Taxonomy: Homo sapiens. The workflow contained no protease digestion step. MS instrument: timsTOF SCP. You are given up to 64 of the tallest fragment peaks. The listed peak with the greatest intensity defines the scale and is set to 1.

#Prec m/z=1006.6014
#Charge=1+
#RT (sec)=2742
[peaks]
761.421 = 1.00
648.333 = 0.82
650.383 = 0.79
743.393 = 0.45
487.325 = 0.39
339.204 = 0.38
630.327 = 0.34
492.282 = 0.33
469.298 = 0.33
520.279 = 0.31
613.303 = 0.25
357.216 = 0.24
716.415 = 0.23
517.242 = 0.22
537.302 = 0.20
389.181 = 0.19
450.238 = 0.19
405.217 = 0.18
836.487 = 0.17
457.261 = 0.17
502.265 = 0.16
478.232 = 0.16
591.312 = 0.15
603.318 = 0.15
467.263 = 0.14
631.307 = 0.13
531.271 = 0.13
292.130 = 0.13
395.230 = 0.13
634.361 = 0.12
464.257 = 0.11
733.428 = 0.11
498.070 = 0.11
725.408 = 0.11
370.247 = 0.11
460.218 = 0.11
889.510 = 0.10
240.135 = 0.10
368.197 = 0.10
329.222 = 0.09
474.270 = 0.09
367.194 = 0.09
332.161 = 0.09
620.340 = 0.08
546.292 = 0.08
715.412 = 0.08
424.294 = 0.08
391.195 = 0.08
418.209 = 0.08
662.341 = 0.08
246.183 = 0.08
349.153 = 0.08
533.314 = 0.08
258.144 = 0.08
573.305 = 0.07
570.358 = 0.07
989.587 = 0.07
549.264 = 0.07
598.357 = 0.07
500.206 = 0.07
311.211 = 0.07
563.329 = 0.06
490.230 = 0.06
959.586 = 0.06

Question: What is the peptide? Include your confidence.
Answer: GLSVYQIKV (99%)

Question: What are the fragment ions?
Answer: 246.183 -> y2+ | 258.144 -> b3+ | 292.130 -> int. YQ | 329.222 -> a4+ | 339.204 -> b4-H2O+ | 357.216 -> b4+ | 370.247 -> int. QIK | 391.195 -> int. VYQ | 405.217 -> int. YQI | 478.232 -> int. SVYQ | 487.325 -> y4+ | 492.282 -> a5+ | 502.265 -> b5-H2O+ | 520.279 -> b5+ | 533.314 -> int. YQIK | 620.340 -> a6+ | 630.327 -> b6-H2O+ | 631.307 -> b6-NH3+ | 648.333 -> b6+ | 650.383 -> y5+ | 733.428 -> a7+ | 743.393 -> b7-H2O+ | 761.421 -> b7+ | 836.487 -> y7+ | 889.510 -> b8+ | 989.587 -> precursor-NH3+

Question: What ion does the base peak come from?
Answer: m/z 761.421 is assigned as b7+, that is, the first 7 residues (GLSVYQI), charge 1+.

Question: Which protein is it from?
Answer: Cytoplasmic dynein 1 heavy chain 1 (DYNC1H1, Q14204), residues 2955 to 2963.